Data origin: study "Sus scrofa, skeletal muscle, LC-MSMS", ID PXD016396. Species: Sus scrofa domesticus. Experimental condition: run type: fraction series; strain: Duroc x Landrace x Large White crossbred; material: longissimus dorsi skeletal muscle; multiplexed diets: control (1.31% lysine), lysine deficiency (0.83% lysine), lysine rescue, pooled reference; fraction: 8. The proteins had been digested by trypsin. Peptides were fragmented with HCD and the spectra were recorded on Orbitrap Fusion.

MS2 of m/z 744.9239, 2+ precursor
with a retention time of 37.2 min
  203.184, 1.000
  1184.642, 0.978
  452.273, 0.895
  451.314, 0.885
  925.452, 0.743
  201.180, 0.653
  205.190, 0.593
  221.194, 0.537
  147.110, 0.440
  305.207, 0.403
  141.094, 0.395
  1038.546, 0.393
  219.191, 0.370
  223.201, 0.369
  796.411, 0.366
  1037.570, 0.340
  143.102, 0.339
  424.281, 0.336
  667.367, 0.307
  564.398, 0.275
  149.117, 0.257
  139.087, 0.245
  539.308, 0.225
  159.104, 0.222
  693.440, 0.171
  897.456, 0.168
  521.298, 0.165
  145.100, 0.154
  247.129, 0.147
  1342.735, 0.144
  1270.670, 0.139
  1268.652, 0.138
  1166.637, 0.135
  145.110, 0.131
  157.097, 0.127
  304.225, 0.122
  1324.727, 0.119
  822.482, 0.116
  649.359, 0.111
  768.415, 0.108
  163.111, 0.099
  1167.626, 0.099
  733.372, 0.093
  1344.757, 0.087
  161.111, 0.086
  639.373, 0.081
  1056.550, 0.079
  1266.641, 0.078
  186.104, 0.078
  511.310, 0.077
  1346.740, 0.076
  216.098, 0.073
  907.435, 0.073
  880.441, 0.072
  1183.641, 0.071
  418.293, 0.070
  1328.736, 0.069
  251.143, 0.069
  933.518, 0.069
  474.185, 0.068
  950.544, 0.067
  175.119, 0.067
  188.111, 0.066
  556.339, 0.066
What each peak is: 451.31 y1 +K[+304.2054]; 564.40 y2 +I; 693.44 y3 +E; 822.48 y4 +E; 950.54 y5 +Q; 1037.57 y6 +S; 452.27 b1 +[+304.2054]-F; 539.31 b2 +S; 667.37 b3 +Q; 796.41 b4 +E; 925.45 b5 +E; 933.52 y5-NH3; 521.30 b2-H2O; 649.36 b3-H2O; 907.44 b5-H2O; 424.28 a1; 511.31 a2; 639.37 a3; 768.42 a4; 897.46 a5
Match: [+304.2054]-FSQEEIK[+304.2054]
Conf.: 98%
Runners-up: none found
Chemical formula: C53[13C]14H109N15[15N]2O20 | Calculated mass: 1487.8445 Da | Precursor mass error: -7.6 ppm | Share of listed intensity explained: 36%